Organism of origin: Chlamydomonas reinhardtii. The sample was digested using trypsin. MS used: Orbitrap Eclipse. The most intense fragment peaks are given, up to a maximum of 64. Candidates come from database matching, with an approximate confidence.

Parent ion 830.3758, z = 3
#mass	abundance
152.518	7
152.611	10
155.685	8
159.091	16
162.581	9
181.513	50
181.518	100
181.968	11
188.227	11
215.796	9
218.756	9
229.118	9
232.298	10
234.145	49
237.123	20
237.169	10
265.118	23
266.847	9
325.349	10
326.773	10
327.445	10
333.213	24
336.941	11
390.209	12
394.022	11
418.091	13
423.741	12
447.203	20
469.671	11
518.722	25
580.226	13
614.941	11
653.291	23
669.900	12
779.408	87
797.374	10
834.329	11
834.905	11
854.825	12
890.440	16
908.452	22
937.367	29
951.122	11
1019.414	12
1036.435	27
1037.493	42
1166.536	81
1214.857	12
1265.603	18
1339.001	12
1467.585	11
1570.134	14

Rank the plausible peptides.
YTEADWNGVSTVEEEPYWVSK
Probability correct: 0.99
Alternative assignments: none close

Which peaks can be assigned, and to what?
imm(W) = 159.091; internal-VE = 229.118; y2 = 234.145; a2 = 237.123; b2 = 265.118; y3 = 333.213; y6(2+) = 390.209; internal-PYW = 447.203; b5 = 580.226; y6 = 779.408; y7-18 = 890.440; y7 = 908.452; b8 = 937.367; b9-17 = 1019.414; b9 = 1036.435; y8 = 1037.493; y9 = 1166.536; y10 = 1265.603

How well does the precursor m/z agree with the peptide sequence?
The theoretical value, m/z 830.3763, yields a relative error of -0.6 ppm.

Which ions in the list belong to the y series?
y2, y3, y6, y7, y8, y9 and y10.

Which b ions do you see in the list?
b2, b5, b8 and b9.